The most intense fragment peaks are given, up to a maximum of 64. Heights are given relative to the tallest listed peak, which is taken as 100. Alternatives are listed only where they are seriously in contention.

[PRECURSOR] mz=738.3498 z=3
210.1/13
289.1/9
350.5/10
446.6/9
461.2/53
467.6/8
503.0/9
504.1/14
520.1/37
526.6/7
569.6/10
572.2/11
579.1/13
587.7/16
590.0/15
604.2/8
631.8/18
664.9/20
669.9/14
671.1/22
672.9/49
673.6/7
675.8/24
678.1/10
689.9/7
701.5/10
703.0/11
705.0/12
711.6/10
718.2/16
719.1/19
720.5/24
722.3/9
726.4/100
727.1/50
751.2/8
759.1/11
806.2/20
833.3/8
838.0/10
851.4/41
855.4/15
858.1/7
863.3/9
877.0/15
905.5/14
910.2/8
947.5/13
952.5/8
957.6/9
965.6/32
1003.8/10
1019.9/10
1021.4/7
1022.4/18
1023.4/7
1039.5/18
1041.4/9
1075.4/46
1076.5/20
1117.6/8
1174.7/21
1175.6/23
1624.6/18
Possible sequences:
1. GILGYVDEDLVSTDFQGDNR (99%)
Mods: none | Calculated monoisotopic mass: 2212.0284 Da | Matched intensity: 49%
Ions assigned: y2 289.1, y4 461.2, b5 504.1, y9^2 520.1, y10^2 569.6, y5-17 572.2, b11^2 587.7, b12^2 631.8, b13-18^2 672.9, b7 or y6-18 718.2, y14^2 806.2, y7-18 833.3, y7 851.4, y15^2 855.4, b16^2 877.0, b17^2 905.5, y8 952.5, y17^2 965.6, b19^2 1019.9, y9-18 1021.4, y9-17 or y18^2 1022.4, y9 1039.5, b10 1075.4, b10 M+1 1076.5, b11 1174.7, b15 1624.6

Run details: Protease for the digest: trypsin. Fragmented using CID. Fragments were measured at unit resolution, so match them within 0.5 m/z.